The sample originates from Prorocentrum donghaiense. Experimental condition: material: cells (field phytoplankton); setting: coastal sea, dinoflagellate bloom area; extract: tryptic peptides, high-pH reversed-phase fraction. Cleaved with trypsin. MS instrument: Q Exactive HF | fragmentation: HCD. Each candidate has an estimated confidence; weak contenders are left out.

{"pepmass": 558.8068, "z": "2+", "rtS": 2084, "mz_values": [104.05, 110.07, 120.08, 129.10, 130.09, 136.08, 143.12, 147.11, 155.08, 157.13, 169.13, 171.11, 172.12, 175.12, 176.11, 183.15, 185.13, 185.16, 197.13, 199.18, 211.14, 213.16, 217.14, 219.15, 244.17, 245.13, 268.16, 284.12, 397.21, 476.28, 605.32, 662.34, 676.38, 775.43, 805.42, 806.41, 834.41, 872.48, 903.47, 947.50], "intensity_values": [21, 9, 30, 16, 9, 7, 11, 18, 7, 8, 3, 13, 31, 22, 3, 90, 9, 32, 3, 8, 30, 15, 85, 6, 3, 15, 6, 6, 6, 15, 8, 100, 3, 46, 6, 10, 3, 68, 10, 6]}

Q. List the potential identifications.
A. MLPLGETLSR
Confidence: 0.99
Runners-up: nothing close

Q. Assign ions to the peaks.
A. imm. M (104.05), internal LG-CO (143.12), internal LG (171.11), y1 (175.12), internal LP-CO (183.15), internal LP (211.14), a2 (217.14), b2 (245.13), internal PLG (268.16), internal PLGE (397.21), y4 (476.28), y5 (605.32), y6 (662.34), y7 (775.43), y8 (872.48)

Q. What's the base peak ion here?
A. m/z 662.34 is identified as y6, representing the last 6 residues (GETLSR), charge 1+.

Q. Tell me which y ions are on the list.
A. y1, y4, y5, y6, y7 and y8.

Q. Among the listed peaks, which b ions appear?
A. b2.

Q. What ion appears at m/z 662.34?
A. The ion y6 accounts for m/z 662.34: the last 6 residues (GETLSR), charge 1+.